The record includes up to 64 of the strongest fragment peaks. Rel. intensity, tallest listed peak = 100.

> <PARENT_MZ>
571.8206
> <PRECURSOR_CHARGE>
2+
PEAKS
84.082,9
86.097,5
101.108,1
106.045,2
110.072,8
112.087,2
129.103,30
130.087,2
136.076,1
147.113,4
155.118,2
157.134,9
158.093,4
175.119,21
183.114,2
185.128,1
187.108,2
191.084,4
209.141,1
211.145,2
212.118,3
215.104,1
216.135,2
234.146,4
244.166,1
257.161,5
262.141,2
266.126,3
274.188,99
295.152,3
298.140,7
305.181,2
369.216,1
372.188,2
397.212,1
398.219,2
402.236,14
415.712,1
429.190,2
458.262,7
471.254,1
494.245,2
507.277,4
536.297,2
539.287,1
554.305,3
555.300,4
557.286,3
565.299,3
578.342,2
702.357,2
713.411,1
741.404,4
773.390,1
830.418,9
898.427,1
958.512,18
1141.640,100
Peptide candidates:
#1 ALKGAHYPASK - 0.99
Chemical formula: C52H83N15O14
Calculated monoisotopic mass: 1141.6244 Da
Intensity explained: 34%
Source protein: DUF2795 domain-containing protein (SRIMR7_08380, A0ABY3YW40)
Species: Streptomyces rimosus
Residues the ladder does not order: none
Assigned peaks: 84.082 (imm K-NH3) | 86.097 (imm L/I) | 101.108 (imm K) | 110.072 (imm H) | 129.103 (y1-H2O+) | 130.087 (y1-NH3+) | 136.076 (imm Y) | 147.113 (y1+) | 157.134 (a2+) | 185.128 (b2+) | 216.135 (y2-H2O+) | 234.146 (y2+) | 257.161 (internal KGA) | 266.126 (internal GAH) | 305.181 (y3+) | 402.236 (y4+) | 415.712 (y8++) | 429.190 (internal GAHY) | 536.297 (y10++) | 565.299 (y5+) | 578.342 (b6+) | 702.357 (y6+) | 713.411 (a7+) | 741.404 (b7+) | 773.390 (y7+) | 830.418 (y8+) | 958.512 (y9+)

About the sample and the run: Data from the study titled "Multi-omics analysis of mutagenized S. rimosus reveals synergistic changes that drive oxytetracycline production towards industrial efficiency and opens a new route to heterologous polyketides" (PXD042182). Organism(s): Streptomyces rimosus subsp. rimosus. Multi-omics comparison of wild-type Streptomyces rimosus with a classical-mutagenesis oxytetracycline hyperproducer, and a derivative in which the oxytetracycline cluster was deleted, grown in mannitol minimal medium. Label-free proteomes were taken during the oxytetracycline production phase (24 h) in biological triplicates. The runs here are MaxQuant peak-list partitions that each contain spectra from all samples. Conditions of this sample: material: cells. Digestion: trypsin. Instrument = Q Exactive HF. Note that fragments of known charge are reported as if singly charged.